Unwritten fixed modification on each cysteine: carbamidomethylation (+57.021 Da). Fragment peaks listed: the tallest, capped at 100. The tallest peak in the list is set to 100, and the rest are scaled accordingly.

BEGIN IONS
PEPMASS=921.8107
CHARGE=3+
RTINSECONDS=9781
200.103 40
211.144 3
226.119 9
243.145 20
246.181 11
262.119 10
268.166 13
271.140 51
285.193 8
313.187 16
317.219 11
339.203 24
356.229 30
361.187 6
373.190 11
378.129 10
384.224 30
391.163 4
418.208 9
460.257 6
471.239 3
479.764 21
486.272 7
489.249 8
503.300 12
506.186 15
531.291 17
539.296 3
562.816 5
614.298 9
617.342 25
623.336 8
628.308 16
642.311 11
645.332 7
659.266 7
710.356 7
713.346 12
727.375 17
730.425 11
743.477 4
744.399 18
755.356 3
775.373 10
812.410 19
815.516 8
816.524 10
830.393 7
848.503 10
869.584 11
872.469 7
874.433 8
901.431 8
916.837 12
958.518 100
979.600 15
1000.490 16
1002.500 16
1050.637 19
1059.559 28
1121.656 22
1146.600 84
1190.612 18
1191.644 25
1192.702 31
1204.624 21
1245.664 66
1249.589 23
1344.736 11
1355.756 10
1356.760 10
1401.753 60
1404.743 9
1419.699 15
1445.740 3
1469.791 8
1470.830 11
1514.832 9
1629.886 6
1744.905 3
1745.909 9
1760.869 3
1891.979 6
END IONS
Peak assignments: 246.18 (y2), 317.22 (y3), 617.34 (y5), 730.43 (y6), 958.52 (y8), 479.76 (y8++), 1059.56 (y9), 1146.60 (y10), 1245.66 (y11), 623.34 (y11++), 1344.74 (y12), 1401.75 (y13), 1514.83 (y14), 1629.89 (y15), 1744.91 (y16), 1891.98 (y17), 1190.61 (y21++), 200.10 (b3), 271.14 (b4), 384.22 (b5), 531.29 (b6), 645.33 (b7), 744.40 (b8), 872.47 (b9), 1249.59 (b12), 1419.70 (b14), 628.31 (b7-NH3), 727.38 (b8-NH3), 1002.50 (b10-NH3), 243.15 (a4), 356.23 (a5), 503.30 (a6), 262.12 (internal-FN), 313.19 (internal-GAAL), 361.19 (internal-FNV), 378.13 (internal-FDD), 391.16 (internal-QFD), 471.24 (internal-HYAV), 489.25 (internal-FNVQ), 506.19 (internal-QFDD), 642.31 (internal-PMLHY), 713.35 (internal-PMLHYA)
First choice: AGAALFNVQFDDIGVVSTPMLHYAVK
Probability: 0.99
Not ruled out: none
Monoisotopic mass: 2762.4102 Da
Error: +0.0 ppm
Share of listed intensity explained: 67%
Protein: Phosphoacetylglucosamine mutase (pgm-3, Q19680)
Position in protein: 151-176
Precursor neutral mass: 2762.410 Da
Stretches of unproven order: A1-A3, P19-M20, H22-Y23, V25-K26

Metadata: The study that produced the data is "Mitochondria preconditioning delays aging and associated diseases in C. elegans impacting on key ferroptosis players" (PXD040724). The sample was sourced from Caenorhabditis elegans. The study asks whether mild iron depletion, through frataxin silencing or the iron chelator bipyridine, protects C. elegans against hypoxia-, age- and proteotoxicity-induced neuromuscular decline, possibly by counteracting ferroptosis. Proteomics of worm lysates was used to examine the mechanism. Sample details: material: whole worms; extract: tryptic digest of worm lysate. Peptides were generated by digestion with trypsin. For these measurements the instrument was Q Exactive.